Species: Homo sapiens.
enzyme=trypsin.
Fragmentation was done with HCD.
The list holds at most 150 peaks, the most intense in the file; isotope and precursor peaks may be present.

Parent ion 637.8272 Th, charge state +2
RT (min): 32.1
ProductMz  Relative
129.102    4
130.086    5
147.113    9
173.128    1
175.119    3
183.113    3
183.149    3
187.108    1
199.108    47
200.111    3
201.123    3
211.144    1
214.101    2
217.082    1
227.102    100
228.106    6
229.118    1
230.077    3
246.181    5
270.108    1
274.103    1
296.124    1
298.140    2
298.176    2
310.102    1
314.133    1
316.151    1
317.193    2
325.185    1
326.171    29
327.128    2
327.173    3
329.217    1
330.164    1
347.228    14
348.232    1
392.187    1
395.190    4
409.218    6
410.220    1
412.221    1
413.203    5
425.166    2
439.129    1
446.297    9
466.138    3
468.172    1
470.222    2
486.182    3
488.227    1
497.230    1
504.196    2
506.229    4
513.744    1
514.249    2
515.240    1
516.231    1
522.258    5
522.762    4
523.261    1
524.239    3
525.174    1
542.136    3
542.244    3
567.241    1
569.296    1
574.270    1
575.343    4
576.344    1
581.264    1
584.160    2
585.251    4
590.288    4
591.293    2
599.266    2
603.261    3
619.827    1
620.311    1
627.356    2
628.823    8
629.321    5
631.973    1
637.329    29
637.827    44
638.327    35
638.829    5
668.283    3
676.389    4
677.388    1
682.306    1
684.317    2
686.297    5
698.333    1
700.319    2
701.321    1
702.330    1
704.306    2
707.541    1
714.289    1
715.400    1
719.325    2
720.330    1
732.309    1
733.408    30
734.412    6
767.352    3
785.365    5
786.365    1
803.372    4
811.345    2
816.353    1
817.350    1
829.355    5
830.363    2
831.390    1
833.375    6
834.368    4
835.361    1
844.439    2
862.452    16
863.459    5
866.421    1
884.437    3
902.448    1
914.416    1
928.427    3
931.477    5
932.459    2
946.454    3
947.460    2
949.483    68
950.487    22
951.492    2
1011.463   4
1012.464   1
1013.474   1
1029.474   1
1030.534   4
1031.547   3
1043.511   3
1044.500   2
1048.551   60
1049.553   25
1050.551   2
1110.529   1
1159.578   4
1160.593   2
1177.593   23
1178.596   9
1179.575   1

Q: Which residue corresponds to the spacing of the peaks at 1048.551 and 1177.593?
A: It works out to 129.042, which fits glutamate (E) (residue mass 129.043).

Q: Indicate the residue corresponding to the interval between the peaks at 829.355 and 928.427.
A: The two peaks differ by 99.072; this matches valine (V), residue mass 99.068.

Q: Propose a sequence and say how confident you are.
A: PEVSEGTEVTVK
Posterior probability: 99%

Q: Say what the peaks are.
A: [(129.102, "y1-18"), (130.086, "y1-17"), (147.113, "y1"), (173.128, "int. VT-28"), (183.113, "int. VT-18"), (187.108, "int. VS"), (199.108, "a2"), (200.111, "a2 M+1"), (201.123, "int. VT"), (217.082, "int. SE"), (227.102, "b2"), (228.106, "b2 M+1"), (229.118, "int. EV"), (246.181, "y2"), (274.103, "int. SEG"), (298.140, "int. EVS-18"), (298.176, "a3"), (316.151, "int. EVS"), (326.171, "b3"), (327.173, "b3 M+1"), (329.217, "y3-18"), (330.164, "int. TEV"), (347.228, "y3"), (348.232, "y3 M+1"), (395.190, "b4-18"), (413.203, "b4"), (446.297, "y4"), (514.249, "a5"), (524.239, "b5-18"), (542.244, "b5"), (575.343, "y5"), (576.344, "y5 M+1"), (599.266, "b6"), (628.823, "prec-18^2"), (629.321, "prec-18^2 M+1"), (637.827, "prec^2"), (638.327, "prec^2 M+1"), (638.829, "prec^2 M+2"), (676.389, "y6"), (677.388, "y6 M+1"), (682.306, "b7-18"), (700.319, "b7"), (701.321, "b7 M+1"), (715.400, "y7-18"), (733.408, "y7"), (734.412, "y7 M+1"), (811.345, "b8-18"), (829.355, "b8"), (830.363, "b8 M+1"), (844.439, "y8-18"), (862.452, "y8"), (863.459, "y8 M+1"), (928.427, "b9"), (931.477, "y9-18"), (932.459, "y9-17"), (949.483, "y9"), (950.487, "y9 M+1"), (951.492, "y9 M+2"), (1011.463, "b10-18"), (1012.464, "b10-18 M+1"), (1013.474, "b10-18 M+2"), (1029.474, "b10"), (1030.534, "y10-18"), (1048.551, "y10"), (1049.553, "y10 M+1"), (1050.551, "y10 M+2"), (1110.529, "b11-18"), (1159.578, "y11-18"), (1177.593, "y11"), (1178.596, "y11 M+1")]